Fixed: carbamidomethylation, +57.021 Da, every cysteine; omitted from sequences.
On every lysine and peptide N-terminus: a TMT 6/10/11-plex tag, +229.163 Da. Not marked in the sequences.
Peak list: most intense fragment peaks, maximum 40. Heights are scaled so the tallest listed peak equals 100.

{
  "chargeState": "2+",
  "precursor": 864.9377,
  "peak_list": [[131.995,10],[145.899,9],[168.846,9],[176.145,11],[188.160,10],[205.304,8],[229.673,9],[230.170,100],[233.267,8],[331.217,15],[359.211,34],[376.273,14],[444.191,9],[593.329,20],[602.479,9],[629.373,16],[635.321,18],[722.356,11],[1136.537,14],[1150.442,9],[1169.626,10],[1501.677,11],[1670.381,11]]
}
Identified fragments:
m/z 376.27: y1
m/z 593.33: y3
m/z 359.21: b1
m/z 635.32: b3
m/z 722.36: b4
m/z 1136.54: b7
m/z 331.22: a1
m/z 230.17: whole tag
Interpretation: EFESWIDGCK
Certainty: almost certain, 99%
Chemical formula: C72[13C]8H119N15[15N]2O23S | Calculated monoisotopic mass: 1727.8595 Da | Precursor mass error: +0.8 ppm | Protein's organism: Homo sapiens

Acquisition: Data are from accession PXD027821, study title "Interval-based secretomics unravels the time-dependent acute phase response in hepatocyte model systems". Sample species: Homo sapiens. Recorded for this sample: material: secretome (cell culture supernatant). Protein digestion was performed with trypsin. Measured on Q Exactive.